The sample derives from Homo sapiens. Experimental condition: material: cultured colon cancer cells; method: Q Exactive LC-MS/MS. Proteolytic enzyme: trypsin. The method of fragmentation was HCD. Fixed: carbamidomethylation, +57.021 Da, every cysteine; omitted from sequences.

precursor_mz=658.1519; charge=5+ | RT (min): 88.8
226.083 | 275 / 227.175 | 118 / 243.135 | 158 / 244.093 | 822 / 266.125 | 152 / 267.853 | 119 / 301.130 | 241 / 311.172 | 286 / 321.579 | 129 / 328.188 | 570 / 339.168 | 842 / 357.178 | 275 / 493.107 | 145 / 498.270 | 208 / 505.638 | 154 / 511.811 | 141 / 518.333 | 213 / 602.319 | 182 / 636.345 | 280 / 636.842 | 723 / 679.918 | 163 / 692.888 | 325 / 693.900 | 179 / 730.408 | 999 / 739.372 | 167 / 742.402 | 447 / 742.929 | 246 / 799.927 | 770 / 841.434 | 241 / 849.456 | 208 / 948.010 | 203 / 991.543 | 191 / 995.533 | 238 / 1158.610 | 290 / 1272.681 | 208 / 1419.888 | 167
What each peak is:
226.083 → b2-H2O
227.175 → int. IL
243.135 → int. LE
244.093 → b2
266.125 → int. HQ
301.130 → int. YH
328.188 → int. LVD
339.168 → b3-H2O
357.178 → b3
498.270 → y8^2
518.333 → y4
636.345 → y10^2
692.888 → y11^2
730.408 → y6
799.927 → y13^2
841.434 → y7-NH3
849.456 → y14^2
995.533 → y8
1158.610 → y9
Possible peptides:
1) ENILEEFSKVTEGLVDVILYHQPDDKKK (prob. 90%)
Chemical formula: C148H236N36O48; Cleavages seen: 10 of 27; Source protein: Heterogeneous nuclear ribonucleoprotein R (HNRNPR, O43390); Position in protein: 260-287; Protein's organism: Homo sapiens; Precursor neutral mass: 3285.723 Da; Order not fixed by the main ion series: E1-N2, L4-L14, D16-V17, H21-Q22, P23-D24, D25-K28